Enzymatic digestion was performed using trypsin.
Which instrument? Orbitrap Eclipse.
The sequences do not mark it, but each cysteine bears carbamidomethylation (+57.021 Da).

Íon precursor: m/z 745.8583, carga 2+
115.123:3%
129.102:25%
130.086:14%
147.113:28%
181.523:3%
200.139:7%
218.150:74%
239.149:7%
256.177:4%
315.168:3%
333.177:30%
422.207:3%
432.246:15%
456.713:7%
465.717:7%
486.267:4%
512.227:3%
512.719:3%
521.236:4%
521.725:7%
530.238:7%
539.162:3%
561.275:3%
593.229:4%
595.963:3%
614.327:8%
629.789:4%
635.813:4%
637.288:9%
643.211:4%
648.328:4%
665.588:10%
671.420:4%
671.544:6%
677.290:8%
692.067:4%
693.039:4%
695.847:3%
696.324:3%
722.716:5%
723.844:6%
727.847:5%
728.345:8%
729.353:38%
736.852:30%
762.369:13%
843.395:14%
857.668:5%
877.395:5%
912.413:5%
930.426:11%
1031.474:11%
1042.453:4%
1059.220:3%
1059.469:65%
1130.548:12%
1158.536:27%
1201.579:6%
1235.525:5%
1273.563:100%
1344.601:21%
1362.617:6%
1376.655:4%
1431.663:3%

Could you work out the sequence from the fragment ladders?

Neutral mass 1489.702 Da (precursor m/z 745.8583, 2+).

With water plus a proton (19.018) as the starting point, the y ladder from the C-terminus reads:
y1 147.113: +128.095 = K
y2 218.150: +71.037 = A
y3 333.177: +115.027 = D
y4 432.246: +99.069 = V
y6 648.328: +216.082 = maybe D + T, or E + S; order not shown
y7 762.369: +114.041 = N
y8 877.395: +115.026 = D
y 1235.525: +358.130 = a gap of unknown composition
From the last y ion up to MH+: 255.18 = maybe R + V; order not shown

For the b series, read from the N-terminus and start from a proton (1.007):
b2 256.177: +255.170 = maybe R + V; order not shown
b4 486.267: +230.090 = maybe E + T, or M + V; order not shown
b5 614.327: +128.060 = Q
b6 729.353: +115.026 = D
b7 843.395: +114.042 = N
b8 930.426: +87.031 = S
b9 1059.469: +129.043 = E
b10 1158.536: +99.067 = V
b11 1273.563: +115.027 = D
b12 1344.601: +71.038 = A
Last b ion to MH+ minus water: 128.10 = K

Partial sequence: {255.170}{230.090}QDNSEVDAK.

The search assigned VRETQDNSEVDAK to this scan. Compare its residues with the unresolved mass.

Gap 255.170 -> VR (255.170)
Gap 230.090 -> ET (230.090)
Total: 1489.701 Da calculated, 1489.702 Da from the precursor.

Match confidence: 0.99
Fragment ions: {"1273.56": "b11", "218.15": "y2", "1059.47": "b9", "729.35": "b6", "333.18": "y3", "736.85": "precursor-18^2+", "147.11": "y1", "1158.54": "b10", "129.10": "y1-18", "1344.60": "b12", "432.25": "y4", "843.40": "b7", "130.09": "y1-17", "762.37": "y7", "1130.55": "a10", "930.43": "b8", "1031.47": "a9", "637.29": "b11^2+", "614.33": "b5", "521.73": "b9-17^2+", "200.14": "y2-18", "456.71": "b8-18^2+", "239.15": "b2-17", "530.24": "b9^2+", "465.72": "b8^2+", "912.41": "b8-18", "877.40": "y8", "1235.53": "y11", "521.24": "b9-18^2+", "256.18": "b2", "486.27": "b4", "1042.45": "b9-17", "648.33": "y6", "422.21": "b7^2+", "696.32": "y12^2+", "315.17": "y3-18"}